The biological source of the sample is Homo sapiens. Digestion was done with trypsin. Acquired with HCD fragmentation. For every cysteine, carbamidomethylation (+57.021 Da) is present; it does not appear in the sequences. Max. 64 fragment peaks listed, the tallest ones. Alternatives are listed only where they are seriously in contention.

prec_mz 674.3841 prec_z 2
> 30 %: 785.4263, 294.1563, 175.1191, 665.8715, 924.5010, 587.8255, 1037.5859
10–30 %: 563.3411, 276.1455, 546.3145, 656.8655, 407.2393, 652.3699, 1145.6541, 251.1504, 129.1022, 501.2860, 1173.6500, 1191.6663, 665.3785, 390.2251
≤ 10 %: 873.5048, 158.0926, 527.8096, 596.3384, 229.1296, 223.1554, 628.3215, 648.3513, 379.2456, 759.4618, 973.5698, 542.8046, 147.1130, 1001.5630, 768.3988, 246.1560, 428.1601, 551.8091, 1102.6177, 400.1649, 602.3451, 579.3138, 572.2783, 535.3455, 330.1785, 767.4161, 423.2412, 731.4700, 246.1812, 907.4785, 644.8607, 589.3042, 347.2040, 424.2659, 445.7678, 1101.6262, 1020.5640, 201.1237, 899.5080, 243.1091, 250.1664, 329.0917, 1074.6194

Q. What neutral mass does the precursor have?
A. Result 1346.754 Da; calc: (m/z − 1.00728) × 2.

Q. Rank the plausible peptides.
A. {"GVHLRPVNQTAR": "secure, 99%"}

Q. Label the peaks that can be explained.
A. {"y1": 175.12, "y2": 246.16, "y3": 347.20, "y5": 589.30, "y7": 785.43, "y9²⁺": 527.81, "y10": 1191.67, "y10²⁺": 596.34, "b3": 294.16, "b4": 407.24, "b5": 563.34, "b7": 759.46, "b8": 873.50, "b9": 1001.56, "b9²⁺": 501.29, "b10": 1102.62, "b10²⁺": 551.81, "b11": 1173.65, "y1-NH3": 158.09, "y2-NH3": 229.13, "y3-NH3": 330.18, "y5-NH3": 572.28, "y7-H2O": 767.42, "y7-NH3": 768.40, "y8-NH3": 924.50, "y9-NH3": 1037.59, "y10-NH3²⁺": 587.83, "b3-H2O": 276.15, "b5-NH3": 546.31, "b10-H2O²⁺": 542.80, "a2": 129.10, "a4": 379.25, "a5": 535.35, "a7": 731.47, "a9": 973.57, "a10": 1074.62, "a11": 1145.65, "precursor-H2O²⁺": 665.38, "precursor-NH3²⁺": 665.87, "int. HL-CO": 223.16, "int. NQ": 243.11, "int. HL": 251.15}

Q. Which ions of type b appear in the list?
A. b3, b4, b5, b7, b8, b9, b10 and b11.

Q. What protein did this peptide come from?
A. Shootin-1 (SHTN1, A0MZ66), residues 420 to 431.

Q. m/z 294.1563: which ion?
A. At m/z 294.1563 the ion is b3, which denotes the first 3 residues (GVH), charge 1+.

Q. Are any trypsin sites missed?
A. Missed sites: 0.